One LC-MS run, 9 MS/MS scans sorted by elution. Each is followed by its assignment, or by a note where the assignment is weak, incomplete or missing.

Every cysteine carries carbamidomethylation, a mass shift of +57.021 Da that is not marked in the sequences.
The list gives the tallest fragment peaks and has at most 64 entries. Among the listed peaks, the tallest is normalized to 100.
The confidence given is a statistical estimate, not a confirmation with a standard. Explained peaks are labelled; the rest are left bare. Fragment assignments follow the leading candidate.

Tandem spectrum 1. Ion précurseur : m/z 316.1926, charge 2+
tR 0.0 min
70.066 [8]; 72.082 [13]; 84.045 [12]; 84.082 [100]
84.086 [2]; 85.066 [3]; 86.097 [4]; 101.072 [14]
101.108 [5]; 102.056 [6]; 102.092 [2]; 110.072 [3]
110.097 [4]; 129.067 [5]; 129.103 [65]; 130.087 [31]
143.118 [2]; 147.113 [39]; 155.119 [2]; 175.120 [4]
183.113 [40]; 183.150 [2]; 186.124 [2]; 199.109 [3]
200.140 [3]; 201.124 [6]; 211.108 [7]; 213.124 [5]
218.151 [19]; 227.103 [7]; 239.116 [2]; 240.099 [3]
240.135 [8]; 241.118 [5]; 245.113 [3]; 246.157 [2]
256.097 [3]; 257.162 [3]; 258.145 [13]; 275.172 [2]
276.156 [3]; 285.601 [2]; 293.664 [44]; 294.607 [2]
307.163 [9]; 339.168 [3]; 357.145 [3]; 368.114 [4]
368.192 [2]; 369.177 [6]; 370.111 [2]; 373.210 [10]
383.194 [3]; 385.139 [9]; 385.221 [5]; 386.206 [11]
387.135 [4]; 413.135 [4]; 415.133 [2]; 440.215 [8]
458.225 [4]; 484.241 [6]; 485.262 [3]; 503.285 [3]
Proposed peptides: not identified

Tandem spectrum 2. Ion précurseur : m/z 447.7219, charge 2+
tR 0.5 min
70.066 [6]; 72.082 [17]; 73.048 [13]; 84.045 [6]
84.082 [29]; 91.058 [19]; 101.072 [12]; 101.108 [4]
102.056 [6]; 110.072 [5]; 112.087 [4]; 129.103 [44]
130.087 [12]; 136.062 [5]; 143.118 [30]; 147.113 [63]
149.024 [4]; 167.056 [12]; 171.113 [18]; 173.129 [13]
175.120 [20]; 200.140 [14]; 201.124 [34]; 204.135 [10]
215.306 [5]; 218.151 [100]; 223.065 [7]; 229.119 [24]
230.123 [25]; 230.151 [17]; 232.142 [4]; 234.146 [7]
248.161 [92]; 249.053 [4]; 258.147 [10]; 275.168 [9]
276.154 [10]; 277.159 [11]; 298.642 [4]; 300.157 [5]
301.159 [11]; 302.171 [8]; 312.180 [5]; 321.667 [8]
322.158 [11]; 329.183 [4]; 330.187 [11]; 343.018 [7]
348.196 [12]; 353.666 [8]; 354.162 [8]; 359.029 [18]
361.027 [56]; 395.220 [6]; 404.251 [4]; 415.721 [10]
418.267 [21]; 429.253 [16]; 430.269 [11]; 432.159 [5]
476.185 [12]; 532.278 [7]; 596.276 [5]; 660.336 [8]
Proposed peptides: none found

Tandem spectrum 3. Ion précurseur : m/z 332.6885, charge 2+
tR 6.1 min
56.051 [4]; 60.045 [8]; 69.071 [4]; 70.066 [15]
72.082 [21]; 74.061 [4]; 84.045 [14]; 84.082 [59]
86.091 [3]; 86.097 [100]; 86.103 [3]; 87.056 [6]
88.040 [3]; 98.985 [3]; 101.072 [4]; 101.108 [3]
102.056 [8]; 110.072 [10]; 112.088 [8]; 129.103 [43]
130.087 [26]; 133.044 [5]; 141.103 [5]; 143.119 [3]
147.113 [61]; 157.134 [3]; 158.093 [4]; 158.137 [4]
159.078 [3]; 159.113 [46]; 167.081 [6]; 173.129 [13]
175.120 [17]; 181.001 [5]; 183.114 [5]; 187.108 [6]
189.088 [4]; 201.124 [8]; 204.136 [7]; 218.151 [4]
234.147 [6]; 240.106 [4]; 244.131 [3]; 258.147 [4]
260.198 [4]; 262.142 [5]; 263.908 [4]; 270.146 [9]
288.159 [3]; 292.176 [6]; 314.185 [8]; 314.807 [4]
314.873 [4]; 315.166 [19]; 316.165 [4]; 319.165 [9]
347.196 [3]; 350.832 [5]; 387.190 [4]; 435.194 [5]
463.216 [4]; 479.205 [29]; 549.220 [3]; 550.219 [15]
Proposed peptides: none found

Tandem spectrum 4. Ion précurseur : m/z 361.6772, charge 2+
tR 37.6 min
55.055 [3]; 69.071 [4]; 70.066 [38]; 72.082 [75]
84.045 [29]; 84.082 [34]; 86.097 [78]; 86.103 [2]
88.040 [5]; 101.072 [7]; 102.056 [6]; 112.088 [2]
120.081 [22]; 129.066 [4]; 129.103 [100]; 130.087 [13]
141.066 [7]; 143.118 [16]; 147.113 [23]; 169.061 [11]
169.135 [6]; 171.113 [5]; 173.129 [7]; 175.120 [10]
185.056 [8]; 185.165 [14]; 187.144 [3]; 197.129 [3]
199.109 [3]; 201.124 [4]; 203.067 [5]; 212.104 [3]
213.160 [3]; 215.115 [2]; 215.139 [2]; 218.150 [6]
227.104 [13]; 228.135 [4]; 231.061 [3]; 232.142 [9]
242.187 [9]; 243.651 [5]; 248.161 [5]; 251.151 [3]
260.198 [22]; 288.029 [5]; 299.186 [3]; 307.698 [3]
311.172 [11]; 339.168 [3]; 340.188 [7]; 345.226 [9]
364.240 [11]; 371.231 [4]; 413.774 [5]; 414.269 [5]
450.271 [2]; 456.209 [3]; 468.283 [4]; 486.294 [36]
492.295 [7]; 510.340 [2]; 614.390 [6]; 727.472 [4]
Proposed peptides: unidentified

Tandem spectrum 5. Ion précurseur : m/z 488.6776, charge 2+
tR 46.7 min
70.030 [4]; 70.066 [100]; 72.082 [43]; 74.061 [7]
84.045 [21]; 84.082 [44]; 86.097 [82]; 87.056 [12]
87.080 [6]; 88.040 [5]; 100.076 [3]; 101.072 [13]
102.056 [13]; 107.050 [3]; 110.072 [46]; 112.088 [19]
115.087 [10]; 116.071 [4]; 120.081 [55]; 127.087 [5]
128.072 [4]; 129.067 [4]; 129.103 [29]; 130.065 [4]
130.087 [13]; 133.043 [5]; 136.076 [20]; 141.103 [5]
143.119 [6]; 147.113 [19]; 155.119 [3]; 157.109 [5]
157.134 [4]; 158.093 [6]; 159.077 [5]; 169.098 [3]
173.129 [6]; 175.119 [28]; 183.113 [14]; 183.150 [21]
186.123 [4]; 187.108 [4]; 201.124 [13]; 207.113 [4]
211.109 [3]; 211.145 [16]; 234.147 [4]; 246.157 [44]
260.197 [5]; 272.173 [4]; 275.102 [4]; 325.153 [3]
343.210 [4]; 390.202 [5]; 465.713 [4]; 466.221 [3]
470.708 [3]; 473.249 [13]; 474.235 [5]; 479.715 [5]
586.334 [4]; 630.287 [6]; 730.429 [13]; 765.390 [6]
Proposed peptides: unidentified

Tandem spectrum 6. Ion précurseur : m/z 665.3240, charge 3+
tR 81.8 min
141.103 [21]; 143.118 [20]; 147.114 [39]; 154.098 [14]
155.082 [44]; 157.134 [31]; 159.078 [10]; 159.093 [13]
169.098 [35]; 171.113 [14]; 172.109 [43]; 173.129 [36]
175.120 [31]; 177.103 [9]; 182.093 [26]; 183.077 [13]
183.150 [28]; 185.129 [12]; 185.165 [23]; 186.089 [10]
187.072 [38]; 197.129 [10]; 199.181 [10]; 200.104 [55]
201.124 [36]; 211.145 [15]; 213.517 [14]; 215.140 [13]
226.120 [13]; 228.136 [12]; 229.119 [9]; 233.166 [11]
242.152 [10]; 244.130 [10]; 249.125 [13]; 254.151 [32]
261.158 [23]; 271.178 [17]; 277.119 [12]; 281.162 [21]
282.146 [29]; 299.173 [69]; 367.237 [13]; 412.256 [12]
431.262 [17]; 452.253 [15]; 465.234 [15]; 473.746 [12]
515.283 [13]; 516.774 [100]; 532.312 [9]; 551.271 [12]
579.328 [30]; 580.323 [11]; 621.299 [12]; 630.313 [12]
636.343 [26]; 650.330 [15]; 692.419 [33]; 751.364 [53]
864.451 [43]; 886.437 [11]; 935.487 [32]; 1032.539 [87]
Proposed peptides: unidentified

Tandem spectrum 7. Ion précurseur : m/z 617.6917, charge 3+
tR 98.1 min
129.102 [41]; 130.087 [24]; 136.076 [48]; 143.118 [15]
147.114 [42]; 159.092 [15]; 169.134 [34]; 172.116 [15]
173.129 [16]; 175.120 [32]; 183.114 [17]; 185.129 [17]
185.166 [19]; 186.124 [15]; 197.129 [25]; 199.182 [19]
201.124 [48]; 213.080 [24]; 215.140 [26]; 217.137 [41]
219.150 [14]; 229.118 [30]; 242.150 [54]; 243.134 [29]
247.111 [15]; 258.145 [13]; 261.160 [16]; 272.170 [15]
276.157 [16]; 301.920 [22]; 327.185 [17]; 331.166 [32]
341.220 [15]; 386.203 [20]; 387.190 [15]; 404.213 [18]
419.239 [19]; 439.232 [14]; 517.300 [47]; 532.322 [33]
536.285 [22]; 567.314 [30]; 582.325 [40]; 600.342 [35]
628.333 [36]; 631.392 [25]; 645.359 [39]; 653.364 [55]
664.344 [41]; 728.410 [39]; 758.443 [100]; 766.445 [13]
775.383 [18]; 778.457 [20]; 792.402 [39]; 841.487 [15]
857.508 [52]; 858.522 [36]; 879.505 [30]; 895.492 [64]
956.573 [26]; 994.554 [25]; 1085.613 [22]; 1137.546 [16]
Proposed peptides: unassigned

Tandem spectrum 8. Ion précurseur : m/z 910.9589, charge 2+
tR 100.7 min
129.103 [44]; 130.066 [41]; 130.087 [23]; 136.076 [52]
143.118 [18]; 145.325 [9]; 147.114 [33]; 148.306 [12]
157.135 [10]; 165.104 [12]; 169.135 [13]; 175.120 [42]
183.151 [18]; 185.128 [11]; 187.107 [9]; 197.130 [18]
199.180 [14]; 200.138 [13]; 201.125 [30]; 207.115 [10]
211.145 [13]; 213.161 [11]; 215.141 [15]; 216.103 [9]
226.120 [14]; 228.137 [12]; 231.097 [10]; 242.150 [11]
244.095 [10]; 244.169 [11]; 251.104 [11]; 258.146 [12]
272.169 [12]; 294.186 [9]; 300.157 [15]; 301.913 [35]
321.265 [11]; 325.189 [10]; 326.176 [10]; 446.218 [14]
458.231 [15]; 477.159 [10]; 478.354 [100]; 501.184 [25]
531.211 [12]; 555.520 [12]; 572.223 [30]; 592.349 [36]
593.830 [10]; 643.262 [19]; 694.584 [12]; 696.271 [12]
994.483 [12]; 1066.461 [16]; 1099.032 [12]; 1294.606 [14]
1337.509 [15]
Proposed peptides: no reliable match

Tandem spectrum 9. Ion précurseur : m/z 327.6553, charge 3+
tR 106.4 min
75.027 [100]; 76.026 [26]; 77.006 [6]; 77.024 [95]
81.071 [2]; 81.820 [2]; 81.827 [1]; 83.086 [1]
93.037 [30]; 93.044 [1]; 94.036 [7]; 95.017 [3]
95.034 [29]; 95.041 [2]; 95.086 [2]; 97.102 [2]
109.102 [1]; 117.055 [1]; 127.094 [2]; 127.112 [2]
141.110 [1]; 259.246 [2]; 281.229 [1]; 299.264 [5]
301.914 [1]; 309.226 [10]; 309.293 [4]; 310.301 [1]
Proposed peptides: unidentified

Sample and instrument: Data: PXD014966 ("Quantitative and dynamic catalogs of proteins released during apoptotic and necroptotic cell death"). This sample is of Homo sapiens origin. The study maps proteins released by human myeloid cells undergoing TNF-induced apoptosis or necroptosis using label-free proteomics in time-course experiments. These runs are total proteomes of cells treated with vehicle, a caspase inhibitor, or TNF plus a SMAC mimetic for 1 to 7 hours. Recorded for this sample: time: 7 h; method: label-free. Peptides were generated by digestion with trypsin. Precursors were fragmented using HCD.